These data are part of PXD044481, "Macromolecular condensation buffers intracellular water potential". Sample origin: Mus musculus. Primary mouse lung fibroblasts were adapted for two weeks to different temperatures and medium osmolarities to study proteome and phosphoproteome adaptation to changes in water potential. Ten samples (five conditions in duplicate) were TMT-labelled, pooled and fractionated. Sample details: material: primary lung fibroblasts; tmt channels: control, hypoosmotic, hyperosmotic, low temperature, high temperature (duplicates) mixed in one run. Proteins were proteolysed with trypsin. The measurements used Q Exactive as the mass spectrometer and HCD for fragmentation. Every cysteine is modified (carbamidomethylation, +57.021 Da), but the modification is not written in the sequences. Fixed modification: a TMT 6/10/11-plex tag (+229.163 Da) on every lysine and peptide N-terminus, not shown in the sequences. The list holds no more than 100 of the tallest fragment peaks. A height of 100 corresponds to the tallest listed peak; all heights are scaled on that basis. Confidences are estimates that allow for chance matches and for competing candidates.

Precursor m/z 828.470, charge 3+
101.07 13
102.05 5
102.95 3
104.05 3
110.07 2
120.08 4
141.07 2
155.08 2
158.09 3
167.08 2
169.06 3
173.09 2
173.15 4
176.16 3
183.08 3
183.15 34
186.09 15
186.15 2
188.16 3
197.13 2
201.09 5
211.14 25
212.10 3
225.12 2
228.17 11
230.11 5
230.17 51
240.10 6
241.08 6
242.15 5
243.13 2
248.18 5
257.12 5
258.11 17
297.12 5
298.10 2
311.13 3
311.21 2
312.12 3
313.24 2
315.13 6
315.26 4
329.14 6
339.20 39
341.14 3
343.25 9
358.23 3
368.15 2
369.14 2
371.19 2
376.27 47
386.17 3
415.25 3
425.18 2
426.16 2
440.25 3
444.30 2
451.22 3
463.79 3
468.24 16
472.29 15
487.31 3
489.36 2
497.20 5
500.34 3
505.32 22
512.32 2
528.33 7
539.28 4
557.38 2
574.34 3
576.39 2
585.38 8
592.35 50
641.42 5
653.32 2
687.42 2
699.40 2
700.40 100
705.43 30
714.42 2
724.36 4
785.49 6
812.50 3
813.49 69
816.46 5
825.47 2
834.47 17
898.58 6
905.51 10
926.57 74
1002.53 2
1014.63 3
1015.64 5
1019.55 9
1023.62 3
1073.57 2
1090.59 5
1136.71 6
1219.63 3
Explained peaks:
376.27 y1
505.32 y2
592.35 y3
705.43 y4
834.47 y5
905.51 y6
1019.55 y7
1090.59 y8
1219.63 y9
343.25 b1
472.29 b2
585.38 b3
700.40 b4
813.49 b5
926.57 b6
1023.62 b7
1136.71 b8
487.31 y2-H2O
574.34 y3-H2O
687.42 y4-H2O
816.46 y5-H2O
1002.53 y7-NH3
1073.57 y8-NH3
315.26 a1
444.30 a2
557.38 a3
785.49 a5
898.58 a6
158.09 internal-AN-CO
173.09 internal-EA-CO
183.08 internal-EA-H2O
183.15 internal-LP-CO
186.09 internal-AN
201.09 internal-EA
211.14 internal-LP
225.12 internal-EL-H2O
230.11 internal-QE-CO
240.10 internal-QE-H2O
242.15 internal-LQ
243.13 internal-EL
257.12 internal-ANA
258.11 internal-QE
297.12 internal-EAN-H2O
311.13 internal-QEA-H2O
315.13 internal-EAN
329.14 internal-QEA
339.20 internal-PLQ
371.19 internal-LQE
386.17 internal-EANA
468.24 internal-PLQE
539.28 internal-PLQEA
653.32 internal-PLQEAN
101.07 imm(Q)
102.05 imm(E)
230.17 tag ion
Top hit: LELDILPLQEANAELSEK, 99%
Calculated mass: 2482.3936 Da | Explained intensity: 85% | Bond coverage: 17 of 17 | Protein match: Nucleoprotein TPR (Tpr, F6ZDS4) | Position in protein: 1374-1391 | Measured neutral mass: 2482.388 Da | Order not shown by the fragments: none
Likely interfering peptide: QGLLPVLESLK (2+), giving b2 415.25, y2 489.36, b3 528.33, y3 576.39, b4 641.42, y7 1014.63